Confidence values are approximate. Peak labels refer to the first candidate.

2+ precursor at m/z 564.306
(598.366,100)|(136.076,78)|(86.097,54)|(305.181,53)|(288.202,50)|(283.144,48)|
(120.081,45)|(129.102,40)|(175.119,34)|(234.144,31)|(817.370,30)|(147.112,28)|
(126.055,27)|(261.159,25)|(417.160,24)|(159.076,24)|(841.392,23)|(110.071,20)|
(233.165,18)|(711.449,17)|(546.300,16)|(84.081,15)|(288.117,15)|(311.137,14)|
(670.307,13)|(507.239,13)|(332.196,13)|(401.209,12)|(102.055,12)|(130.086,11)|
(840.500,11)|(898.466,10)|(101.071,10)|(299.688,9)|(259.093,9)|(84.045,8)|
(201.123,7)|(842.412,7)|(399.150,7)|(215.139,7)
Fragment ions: [(175.119, "y1"), (288.202, "y2"), (598.366, "y5"), (299.688, "y5^2+"), (711.449, "y6"), (840.500, "y7"), (159.076, "b2"), (288.117, "b3"), (417.160, "b4"), (399.150, "b4-H2O"), (84.045, "imm E-H2O"), (86.097, "imm L/I"), (102.055, "imm E")]
Interpretation: TGQ(+0.98)EIPVNLR
Confidence: 99%
Modifications: deamidation on Q3 | Chemical formula: C48H82N14O17 | Matched intensity: 37% | Bonds covered: 6 of 9 | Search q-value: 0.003 | Protein match: Cytosolic non-specific dipeptidase (Cndp2, Q9D1A2) | Location: 150-159 | Observed mass: 1126.597 Da | Order taken from the database: T1-G2, P6-N8

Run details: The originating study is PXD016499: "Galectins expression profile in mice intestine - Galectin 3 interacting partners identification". Biological source: Mus musculus. Recorded for this sample: strain: C57BL/6; material: jejunum enterocytes. Proteolysis was carried out with trypsin. Spectra were acquired by HCD fragmentation.